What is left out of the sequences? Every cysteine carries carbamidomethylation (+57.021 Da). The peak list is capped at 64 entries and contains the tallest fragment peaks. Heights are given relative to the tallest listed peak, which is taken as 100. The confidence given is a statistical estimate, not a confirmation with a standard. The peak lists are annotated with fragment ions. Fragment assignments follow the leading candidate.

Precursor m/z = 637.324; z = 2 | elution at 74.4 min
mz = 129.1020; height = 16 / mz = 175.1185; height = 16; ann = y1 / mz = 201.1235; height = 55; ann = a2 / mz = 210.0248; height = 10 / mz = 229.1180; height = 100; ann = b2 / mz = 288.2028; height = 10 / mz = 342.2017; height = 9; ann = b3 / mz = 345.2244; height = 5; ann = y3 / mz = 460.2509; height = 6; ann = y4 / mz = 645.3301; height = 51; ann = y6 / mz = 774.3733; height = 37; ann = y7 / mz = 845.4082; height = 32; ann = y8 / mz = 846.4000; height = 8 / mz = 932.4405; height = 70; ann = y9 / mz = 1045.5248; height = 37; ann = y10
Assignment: VELSAEGQDAVR (99%)
Calculated monoisotopic mass: 1272.6310 Da
Matched intensity: 90%
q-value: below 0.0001
Protein: Cyclic pyranopterin monophosphate synthase (moaC, Q88NC0)
Protein's organism: Pseudomonas putida
Observed mass: 1272.633 Da

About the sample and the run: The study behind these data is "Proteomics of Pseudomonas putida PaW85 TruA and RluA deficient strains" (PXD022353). The biological material was derived from Pseudomonas putida KT2440. Recorded for this sample: strain: PaW85 (KT2440 isogenic); material: whole cells; genotype: wild type; medium: M9 glucose + casamino acids; time: mid-log phase. The protein sample was treated with trypsin for digestion. Instrument used: LTQ Orbitrap XL.